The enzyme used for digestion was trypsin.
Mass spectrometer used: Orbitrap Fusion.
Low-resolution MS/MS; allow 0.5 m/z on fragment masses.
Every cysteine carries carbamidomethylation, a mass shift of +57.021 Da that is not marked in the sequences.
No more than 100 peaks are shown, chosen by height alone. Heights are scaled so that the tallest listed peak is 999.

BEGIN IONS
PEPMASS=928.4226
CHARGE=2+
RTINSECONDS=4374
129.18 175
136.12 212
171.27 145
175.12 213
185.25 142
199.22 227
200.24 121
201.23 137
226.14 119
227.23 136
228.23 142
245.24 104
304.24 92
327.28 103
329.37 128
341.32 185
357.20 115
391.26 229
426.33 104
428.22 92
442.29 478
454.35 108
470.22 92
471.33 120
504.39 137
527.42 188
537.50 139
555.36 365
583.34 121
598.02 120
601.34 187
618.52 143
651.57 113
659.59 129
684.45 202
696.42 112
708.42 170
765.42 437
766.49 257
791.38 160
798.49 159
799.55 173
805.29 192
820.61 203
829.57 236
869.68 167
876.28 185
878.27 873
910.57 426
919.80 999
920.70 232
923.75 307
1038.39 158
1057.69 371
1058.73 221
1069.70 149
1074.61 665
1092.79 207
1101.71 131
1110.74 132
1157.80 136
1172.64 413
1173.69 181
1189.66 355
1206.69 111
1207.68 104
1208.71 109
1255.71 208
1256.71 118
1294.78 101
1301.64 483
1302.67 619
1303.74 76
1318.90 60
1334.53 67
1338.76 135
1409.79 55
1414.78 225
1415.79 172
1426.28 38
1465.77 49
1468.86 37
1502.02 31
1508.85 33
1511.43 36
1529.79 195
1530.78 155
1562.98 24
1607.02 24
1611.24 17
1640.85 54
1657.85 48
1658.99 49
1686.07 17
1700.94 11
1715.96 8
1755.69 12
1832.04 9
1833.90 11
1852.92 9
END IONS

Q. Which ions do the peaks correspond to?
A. 175.12 y1 +R, 304.24 y2 +E, 391.26 y3 +S, 504.39 y4 +L, 708.42 y6 +GF, 765.42 y7 +G, 1057.69 y9 +EY, 1172.64 y10 +D, 1301.64 y11 +E, 1414.78 y12 +L, 1529.79 y13 +D, 1657.85 y14 +Q, 829.57 y14^2, 878.27 y15^2 +P, 199.22 b2 +TP, 327.28 b3 +Q, 442.29 b4 +D, 555.36 b5 +L, 684.45 b6 +E, 799.55 b7 +D, 1465.77 b13, 1640.85 y14-NH3, 820.61 y14-H2O^2, 1334.53 b12-H2O, 171.27 a2, 527.42 a5, 651.57 y5 or y11^2, 910.57 y8-H2O or b8-H2O, 919.80 parent-H2O^2, 136.12 immonium Y, 766.49 y7 isotope, 1058.73 y9 isotope, 1173.69 y10 isotope, 1415.79 y12 isotope, 1530.78 y13 isotope, 1658.99 y14 isotope

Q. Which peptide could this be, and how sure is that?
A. TPQDLEDEYGGFLSER
How sure: 99%
Next best: none

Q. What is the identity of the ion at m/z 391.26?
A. The ion observed at m/z 391.26 is y3. It represents the last 3 residues (SER), charge 1+.

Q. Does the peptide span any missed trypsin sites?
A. No, none.